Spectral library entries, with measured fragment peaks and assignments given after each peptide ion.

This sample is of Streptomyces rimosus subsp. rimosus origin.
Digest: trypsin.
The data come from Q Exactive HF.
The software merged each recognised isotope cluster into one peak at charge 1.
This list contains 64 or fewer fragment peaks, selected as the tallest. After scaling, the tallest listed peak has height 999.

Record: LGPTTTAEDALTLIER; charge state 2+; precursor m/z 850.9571
127.087=49 = GP-28 internal
155.082=70 = GP internal
171.113=164 = b2
175.120=160 = y1
181.098=150 = PT-18 internal
185.093=39 = TT-18 internal
199.108=134 = PT internal
203.103=26 = TT internal
228.135=40
237.124=49
238.119=190 = GPT-18 internal
256.130=134 = GPT internal
264.135=91
268.166=31 = b3
282.146=108 = PTT-18 internal
300.158=31 = PTT internal
304.163=95 = y2
321.156=100
324.147=63
324.189=30
339.167=92
351.204=97 = b4-18
357.178=42 = GPTT internal
365.184=28
369.215=31 = b4
383.194=50
417.254=86
422.202=31
434.241=82
452.252=61 = b5-18
454.233=30
511.250=31
517.282=26
530.332=95 = y4
535.289=57
601.282=26 = PTTTAE internal
606.325=43
624.338=35 = b7-18
631.380=209 = y5
734.888=26
744.465=162 = y6
767.400=28
815.502=419 = y7
930.529=447 = y8
1041.565=52 = y9-18
1059.572=721 = y9
1077.490=27
1130.609=908 = y10
1213.642=40 = y11-18
1231.657=999 = y11
1296.685=81
1314.693=53 = y12-18
1332.705=723 = y12
1376.710=125
1397.734=96
1415.746=29 = y13-18
1433.752=307 = y13
1443.736=62
1494.785=101
1512.796=57 = y14-18
1530.804=209 = y14
1551.804=52
1587.826=48 = y15
1699.880=37
Posterior probability: 0.99

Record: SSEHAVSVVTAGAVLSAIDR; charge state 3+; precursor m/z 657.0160
136.076=296
147.113=115
159.091=114
169.098=144
173.092=114 = TA internal
175.120=554 = y1
182.082=149
183.113=115 = VT-18 internal
185.165=122
187.145=197
200.140=126
201.124=126 = VT internal
212.104=175 = TAG-18 internal
228.135=693 = GAV internal
230.114=126 = TAG internal
239.103=143
255.147=146
283.143=291
354.178=281
418.267=209
453.247=144
474.268=249 = y4
489.305=217
512.209=151 = b5
561.301=978 = y5
602.389=179
611.281=262 = b6
673.428=270
674.385=877 = y6
676.316=164
680.304=139 = b7-18
698.314=174 = b7
700.358=324
744.464=403
747.365=421
773.454=410 = y7
779.370=487 = b8-18
797.383=314 = b8
813.442=156
844.490=133 = y8
860.448=844
863.382=418
873.507=311
896.449=398 = b9
901.512=696 = y9
959.518=541
962.449=266
972.553=222 = y10
979.487=332 = b10-18
988.534=999
997.494=297 = b10
1004.517=230
1014.562=330
1030.557=331
1050.525=307 = b11-18
1073.598=147 = y11
1087.603=446
1107.545=150 = b12-18
1125.559=353 = b12
1170.600=115
1196.596=116 = b13
1207.726=242
1755.909=121
1856.961=149
Posterior probability: 0.99

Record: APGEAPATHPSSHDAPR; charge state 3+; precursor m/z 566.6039
120.081=63
127.087=30 = PG-28 internal
129.103=35
136.075=26
141.103=192 = a2
155.082=99 = PG internal
157.134=33
169.098=110 = b2
175.119=99 = y1
187.072=42 = GE internal
191.087=39
193.097=28
226.119=35 = b3
232.141=31
239.115=34 = TH internal
256.129=21
258.110=37 = GEA internal
270.145=24 = PAT internal
272.173=45 = y2
284.125=145 = PGE internal
327.168=33 = a4
343.210=233 = y3
355.162=168 = b4
369.201=22
379.211=34
407.203=62 = PATH internal
420.734=37
426.201=26 = b5
456.220=23 = b10-18^2
458.238=28 = y4
478.242=22
502.230=26
502.743=22
535.268=46
549.278=22
558.289=27
558.780=26
595.298=21 = y5
606.292=23
627.805=34 = y12-18^2
635.302=30
638.303=30
646.298=29
664.308=48
682.330=52 = y6
761.356=26
763.358=27
769.361=102 = y7
848.408=22 = y8-18
866.414=999 = y8
904.458=99
930.412=40
985.463=32 = y9-18
1003.472=102 = y9
1104.525=69 = y10
1175.553=70 = y11
1187.508=32
1272.611=621 = y12
1343.645=203 = y13
1454.685=41 = y14-18
1472.687=51 = y14
1511.705=47 = y15-18
1529.714=358 = y15
1626.766=213 = y16
Posterior probability: 0.99

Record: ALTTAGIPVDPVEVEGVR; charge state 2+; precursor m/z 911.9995
129.102=14
136.076=25
157.134=18 = a2
169.134=16 = PV-28 internal
175.120=59 = y1
185.093=23
185.129=37 = b2
197.129=16 = PV internal
199.180=14
215.140=14 = LT internal
230.114=18 = TAG internal
242.150=19 = AGI internal
246.156=14
256.130=18
268.166=25 = b3-18
286.176=14 = b3
302.099=35
312.154=33 = PVD internal
313.187=23
315.204=17
325.189=19
331.161=17 = TTAG internal
331.208=36 = y3
343.201=18 = TAGI internal
351.204=16
369.216=38 = b4-18
384.188=20
396.224=23
402.200=16
422.241=16
426.232=19
446.273=20
452.247=15
479.262=77
487.292=15 = a6
497.274=114 = b6-18
508.313=26
515.285=68 = b6
548.217=14
559.321=26 = y5
592.348=28
610.359=35 = b7-18
628.371=15 = b7
729.393=32
775.364=14
800.427=31
858.396=15
859.914=14
884.486=443 = y8
963.491=41
971.481=52
999.513=42 = y9
1034.528=21
1070.561=14
1098.582=18 = y10
1105.560=19
1157.584=52
1195.635=999 = y11
1220.591=24
1304.657=21
1308.730=16 = y12
1365.741=120 = y13
1408.660=23
1436.776=22 = y14
Posterior probability: 0.99